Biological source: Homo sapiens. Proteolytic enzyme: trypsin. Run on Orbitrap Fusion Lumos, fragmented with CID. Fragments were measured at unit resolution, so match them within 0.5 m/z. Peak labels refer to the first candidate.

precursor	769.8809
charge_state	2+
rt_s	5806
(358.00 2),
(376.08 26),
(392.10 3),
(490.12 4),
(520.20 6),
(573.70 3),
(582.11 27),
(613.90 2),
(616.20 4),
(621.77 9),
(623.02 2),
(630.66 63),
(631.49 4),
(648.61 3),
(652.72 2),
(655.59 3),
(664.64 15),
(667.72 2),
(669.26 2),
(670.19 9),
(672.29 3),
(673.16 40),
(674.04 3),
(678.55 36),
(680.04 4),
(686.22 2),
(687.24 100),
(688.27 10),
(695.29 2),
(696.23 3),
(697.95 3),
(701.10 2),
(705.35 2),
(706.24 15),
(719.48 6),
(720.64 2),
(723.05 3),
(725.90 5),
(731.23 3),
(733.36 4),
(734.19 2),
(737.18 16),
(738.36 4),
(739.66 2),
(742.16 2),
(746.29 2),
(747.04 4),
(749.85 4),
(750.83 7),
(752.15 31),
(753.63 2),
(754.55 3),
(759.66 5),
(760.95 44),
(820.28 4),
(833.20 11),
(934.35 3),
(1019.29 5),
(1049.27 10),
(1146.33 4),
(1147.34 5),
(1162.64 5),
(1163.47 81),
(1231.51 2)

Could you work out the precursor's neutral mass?
1537.747 Da, found by subtracting 1.00728 from the m/z and multiplying the difference by 2.

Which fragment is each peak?
y3 at 376.08 | y4 at 490.12 | y7 at 833.20 | y8 at 1019.29 | y9 at 1147.34 | b1 at 392.10 | b2 at 520.20 | b3 at 706.24 | b4 at 820.28 | b5 at 934.35 | b6 at 1049.27 | b7 at 1163.47 | y3-18 at 358.00 | y6-18 at 701.10 | b7-17 at 1146.33 | precursor-18^2 at 760.95

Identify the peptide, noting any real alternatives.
{"[+304.2071]-SQWNNDNPLF": "99%"}

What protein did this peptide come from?
Integrin beta-2 (ITGB2, P05107), residues 745 to 754.

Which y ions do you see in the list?
y3, y4, y7, y8 and y9.

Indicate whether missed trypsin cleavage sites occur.
Zero.

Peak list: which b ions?
b1, b2, b3, b4, b5, b6 and b7.